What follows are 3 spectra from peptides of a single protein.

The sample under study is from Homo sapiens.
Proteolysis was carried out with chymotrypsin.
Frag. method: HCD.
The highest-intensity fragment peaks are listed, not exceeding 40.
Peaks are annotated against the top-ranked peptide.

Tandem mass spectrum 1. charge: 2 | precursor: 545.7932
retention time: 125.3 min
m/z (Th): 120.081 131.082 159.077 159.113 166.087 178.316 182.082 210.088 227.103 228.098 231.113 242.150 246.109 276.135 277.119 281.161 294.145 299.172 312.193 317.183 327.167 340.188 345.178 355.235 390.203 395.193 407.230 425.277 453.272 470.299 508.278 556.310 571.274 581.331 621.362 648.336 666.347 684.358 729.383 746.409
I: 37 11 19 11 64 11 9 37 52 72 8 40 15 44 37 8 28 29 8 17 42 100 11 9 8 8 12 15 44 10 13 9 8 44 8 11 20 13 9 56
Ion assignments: 166.087 y1; 294.145 y2; 407.230 y3; 746.409 y6; 159.077 b2; 246.109 b3; 345.178 b4; 571.274 b6; 684.358 b7; 276.135 y2-H2O; 277.119 y2-NH3; 390.203 y3-NH3; 729.383 y6-NH3; 228.098 b3-H2O; 327.167 b4-H2O; 666.347 b7-H2O; 131.082 a2; 317.183 a4; 227.103 int. PE; 242.150 int. LQ; 340.188 int. PEI; 355.235 int. ILQ; 453.272 int. PEIL; 581.331 int. PEILQ; 120.081 F immonium
Proposed peptide: ASSVPEILQF
Confidence in the match: confident

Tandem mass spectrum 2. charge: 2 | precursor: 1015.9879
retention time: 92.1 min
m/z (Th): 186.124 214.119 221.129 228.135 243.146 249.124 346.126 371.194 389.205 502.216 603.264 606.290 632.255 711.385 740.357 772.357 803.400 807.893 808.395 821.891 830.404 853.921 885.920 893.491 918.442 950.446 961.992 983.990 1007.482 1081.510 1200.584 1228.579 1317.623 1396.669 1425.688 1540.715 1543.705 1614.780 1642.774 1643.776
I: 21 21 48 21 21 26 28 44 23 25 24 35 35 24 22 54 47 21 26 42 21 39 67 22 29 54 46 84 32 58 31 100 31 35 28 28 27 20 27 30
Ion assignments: 389.205 y3; 803.400 y7; 1425.688 y12; 1540.715 y13; 249.124 b2; 606.290 b5; 1081.510 b9; 1228.579 b10; 1396.669 b12; 1543.705 b13; 772.357 b13(2+); 1642.774 b14; 821.891 b14(2+); 885.920 b15(2+); 950.446 b16(2+); 371.194 y3-H2O; 221.129 a2; 1200.584 a10; 1614.780 a14; 983.990 prec-CH4SO(2+); 1007.482 prec-NH3(2+); 228.135 int. VQ; 243.146 int. NK; 1643.776 b14 iso1
Proposed peptide: TFNKDGFRDFPAM(+15.99)VQEL
Confidence in the match: confident

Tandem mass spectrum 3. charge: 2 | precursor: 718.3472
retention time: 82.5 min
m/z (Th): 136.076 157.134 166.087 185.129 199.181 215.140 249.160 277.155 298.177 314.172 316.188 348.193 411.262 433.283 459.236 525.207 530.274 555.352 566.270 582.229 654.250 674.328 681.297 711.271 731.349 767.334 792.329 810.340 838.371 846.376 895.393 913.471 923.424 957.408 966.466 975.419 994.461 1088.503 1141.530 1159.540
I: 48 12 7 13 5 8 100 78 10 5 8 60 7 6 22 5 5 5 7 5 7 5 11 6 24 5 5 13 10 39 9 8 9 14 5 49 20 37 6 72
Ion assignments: 166.087 y1; 459.236 y4; 530.274 y5; 674.328 y7; 731.349 y8; 846.376 y9; 975.419 y10; 1088.503 y11; 1159.540 y12; 277.155 b2; 348.193 b3; 957.408 y10-H2O; 1141.530 y12-H2O; 249.160 a2; 157.134 int. LA-CO; 185.129 int. LA; 314.172 int. ALE; 136.076 Y immonium
Proposed peptide: YLALEDGGSAHGVF
Confidence in the match: confident

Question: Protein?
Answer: Lysosomal alpha-glucosidase (GAA, P10253).

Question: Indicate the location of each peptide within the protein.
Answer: YLALEDGGSAHGVF (298-311), TFNKDGFRDFPAMVQEL (415-431), ASSVPEILQF (625-634).

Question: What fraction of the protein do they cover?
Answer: 41 out of 952 residues (4%).